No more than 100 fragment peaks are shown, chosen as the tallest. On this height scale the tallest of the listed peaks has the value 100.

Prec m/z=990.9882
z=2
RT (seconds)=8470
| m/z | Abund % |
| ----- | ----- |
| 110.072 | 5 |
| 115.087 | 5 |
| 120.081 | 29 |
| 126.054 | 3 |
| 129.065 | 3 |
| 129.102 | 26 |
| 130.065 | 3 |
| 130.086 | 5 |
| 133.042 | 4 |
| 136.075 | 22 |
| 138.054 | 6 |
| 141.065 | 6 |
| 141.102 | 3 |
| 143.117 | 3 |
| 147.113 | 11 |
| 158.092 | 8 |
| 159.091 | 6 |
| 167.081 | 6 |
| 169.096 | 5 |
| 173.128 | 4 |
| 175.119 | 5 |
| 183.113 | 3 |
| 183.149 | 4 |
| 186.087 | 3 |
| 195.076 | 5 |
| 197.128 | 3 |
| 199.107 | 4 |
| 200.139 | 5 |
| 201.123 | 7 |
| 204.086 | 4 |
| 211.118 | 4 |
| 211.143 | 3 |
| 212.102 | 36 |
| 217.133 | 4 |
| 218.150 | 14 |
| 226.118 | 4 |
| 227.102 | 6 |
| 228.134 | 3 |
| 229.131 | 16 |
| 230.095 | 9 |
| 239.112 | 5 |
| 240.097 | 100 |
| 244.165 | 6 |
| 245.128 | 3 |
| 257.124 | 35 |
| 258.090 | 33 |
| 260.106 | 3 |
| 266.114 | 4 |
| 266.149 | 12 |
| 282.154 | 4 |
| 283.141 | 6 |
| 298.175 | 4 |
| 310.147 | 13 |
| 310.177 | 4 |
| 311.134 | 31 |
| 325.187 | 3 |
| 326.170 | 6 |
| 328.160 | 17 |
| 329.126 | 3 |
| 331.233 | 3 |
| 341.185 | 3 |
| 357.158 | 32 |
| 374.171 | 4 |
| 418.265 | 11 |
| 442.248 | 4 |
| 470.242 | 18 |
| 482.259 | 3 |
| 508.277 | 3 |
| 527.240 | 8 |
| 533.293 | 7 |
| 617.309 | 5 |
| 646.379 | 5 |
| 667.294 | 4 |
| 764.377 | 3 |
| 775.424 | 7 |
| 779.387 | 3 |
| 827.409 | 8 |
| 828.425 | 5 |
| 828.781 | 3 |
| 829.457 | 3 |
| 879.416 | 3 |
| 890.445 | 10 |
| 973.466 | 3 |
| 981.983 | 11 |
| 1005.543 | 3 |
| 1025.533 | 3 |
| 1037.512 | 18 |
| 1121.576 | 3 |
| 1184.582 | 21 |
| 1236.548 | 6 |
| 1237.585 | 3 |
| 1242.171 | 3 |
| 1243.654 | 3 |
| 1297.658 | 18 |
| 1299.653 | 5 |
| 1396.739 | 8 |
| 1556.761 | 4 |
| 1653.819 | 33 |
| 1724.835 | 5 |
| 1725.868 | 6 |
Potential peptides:
* [Carbamidomethyl]-QAAPC[Carbamidomethyl]VLFFDELDSIAK [75%]
Precursor neutral mass: 1979.962 Da
Interpreted peaks:
m/z 147.11: y(1)+
m/z 218.15: y(2)+
m/z 331.23: y(3)+
m/z 418.27: y(4)+
m/z 533.29: y(5)+
m/z 646.38: y(6)+
m/z 775.42: y(7)+
m/z 890.45: y(8)+
m/z 1037.51: y(9)+
m/z 1184.58: y(10)+
m/z 1297.66: y(11)+
m/z 1396.74: y(12)+
m/z 1556.76: y(13)+
m/z 1653.82: y(14)+
m/z 827.41: y(14)++
m/z 186.09: b(1)+
m/z 257.12: b(2)+
m/z 328.16: b(3)+
m/z 129.10: y(1)-H2O+
m/z 130.09: y(1)-NH3+
m/z 200.14: y(2)-H2O+
m/z 201.12: y(2)-NH3+
m/z 239.11: b(2)-H2O+
m/z 240.10: b(2)-NH3+
m/z 310.15: b(3)-H2O+
m/z 311.13: b(3)-NH3+
m/z 779.39: b(7)-H2O+
m/z 158.09: a(1)+
m/z 229.13: a(2)+
m/z 981.98: precursor-H2O++
m/z 141.10: int(AP-CO)
m/z 169.10: int(AP)
m/z 230.10: int(PC[Carbamidomethyl]-CO)
m/z 258.09: int(PC[Carbamidomethyl])
m/z 260.11: int(C[Carbamidomethyl]V)
m/z 329.13: int(APC[Carbamidomethyl])
m/z 357.16: int(PC[Carbamidomethyl]V)
m/z 470.24: int(PC[Carbamidomethyl]VL)
m/z 617.31: int(PC[Carbamidomethyl]VLF)
m/z 764.38: int(PC[Carbamidomethyl]VLFF)
m/z 120.08: immonium F
m/z 133.04: immonium C(cam)

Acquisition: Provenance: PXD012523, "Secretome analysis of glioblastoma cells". Species of origin: Homo sapiens. The study asks which proteins glioblastoma cells secrete under hypoxia in a PERK-dependent way. Conditioned serum-free media from LN308 cells were collected after 72 h under hypoxia or normoxia, with or without the PERK inhibitor GSK2606414, and analysed by label-free shotgun proteomics. Recorded for this sample: strain: LN308 glioblastoma cell line; material: conditioned medium (secretome); medium: serum-free DMEM; extract: ethanol-precipitated proteins, tryptic digest. For digestion, trypsin was used. Measured on Q Exactive (HCD).